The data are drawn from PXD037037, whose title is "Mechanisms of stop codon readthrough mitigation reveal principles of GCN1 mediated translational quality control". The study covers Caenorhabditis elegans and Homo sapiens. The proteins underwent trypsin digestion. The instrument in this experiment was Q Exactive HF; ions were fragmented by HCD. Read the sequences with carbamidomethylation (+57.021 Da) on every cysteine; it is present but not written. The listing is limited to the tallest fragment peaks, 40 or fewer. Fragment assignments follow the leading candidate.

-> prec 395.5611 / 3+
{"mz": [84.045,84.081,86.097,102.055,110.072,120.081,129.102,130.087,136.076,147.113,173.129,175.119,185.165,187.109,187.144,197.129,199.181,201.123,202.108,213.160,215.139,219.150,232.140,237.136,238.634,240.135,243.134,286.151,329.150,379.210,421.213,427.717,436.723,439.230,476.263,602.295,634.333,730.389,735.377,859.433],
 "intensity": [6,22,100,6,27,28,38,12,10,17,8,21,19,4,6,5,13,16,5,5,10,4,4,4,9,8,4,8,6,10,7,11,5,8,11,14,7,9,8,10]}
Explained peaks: y_1 = 175.119; y_3 = 439.230; y_4 = 602.295; y_5 = 730.389; y_6 = 859.433; b_2 = 213.160; a_2 = 185.165; imm. E-H2O = 84.045; imm. K-NH3 = 84.081; imm. L/I = 86.097; imm. E = 102.055; imm. Y = 136.076
Top candidate: VLIEKYYTR
Reliability: 0.90
Alternative assignments: VIIEKYYTR [0.05]
Mass alone cannot separate the I and L versions.
PTMs: none
Elemental formula: C56H89N13O15
Bonds covered: 6 of 8
Neutral mass: 1183.661 Da